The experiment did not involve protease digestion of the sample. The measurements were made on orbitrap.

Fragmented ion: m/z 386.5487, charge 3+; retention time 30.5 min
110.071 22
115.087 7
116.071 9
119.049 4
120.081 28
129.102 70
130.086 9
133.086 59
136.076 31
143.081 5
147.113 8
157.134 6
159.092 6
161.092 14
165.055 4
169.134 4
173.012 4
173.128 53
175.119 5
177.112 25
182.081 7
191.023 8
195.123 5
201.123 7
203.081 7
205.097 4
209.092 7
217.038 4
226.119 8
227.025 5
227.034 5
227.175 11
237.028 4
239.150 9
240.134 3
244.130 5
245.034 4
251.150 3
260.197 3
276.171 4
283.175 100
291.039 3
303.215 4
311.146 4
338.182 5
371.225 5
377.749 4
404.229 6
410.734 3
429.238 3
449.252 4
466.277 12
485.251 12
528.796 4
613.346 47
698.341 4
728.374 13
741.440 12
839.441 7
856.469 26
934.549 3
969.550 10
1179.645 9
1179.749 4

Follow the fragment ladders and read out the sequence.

In neutral form, the 3+ precursor at m/z 386.5487 has a mass of 1156.624 Da.

Here is the y series, read from the C-terminus and starting from water plus a proton (19.018):
y1 147.113: +128.095 = K
y2 303.215: +156.102 = R
y3 466.277: +163.062 = Y
y4 613.346: +147.069 = F
y5 741.440: +128.094 = K
y6 856.469: +115.029 = D
y7 969.550: +113.081 = L/I
How far from the last y ion to MH+? 188.08 = possibly G + M, or S + T (order not shown)

Together the steps give [gap 188.08]LDKFYRK, with each open stretch written as its mass. L stands for leucine or isoleucine, which have the same mass.

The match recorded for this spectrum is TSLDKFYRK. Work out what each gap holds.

188.08: TS, 188.080 by calculation
The peptide's calculated mass is 1156.624 Da.

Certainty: 99%
Peak identities: [(120.081, "immonium F"), (129.102, "y1-H2O"), (130.086, "y1-NH3"), (136.076, "immonium Y"), (147.113, "y1"), (161.092, "a2"), (303.215, "y2"), (371.225, "y5++"), (449.252, "y3-NH3"), (466.277, "y3"), (528.796, "y8++"), (613.346, "y4"), (741.440, "y5"), (839.441, "y6-NH3"), (856.469, "y6"), (969.550, "y7")]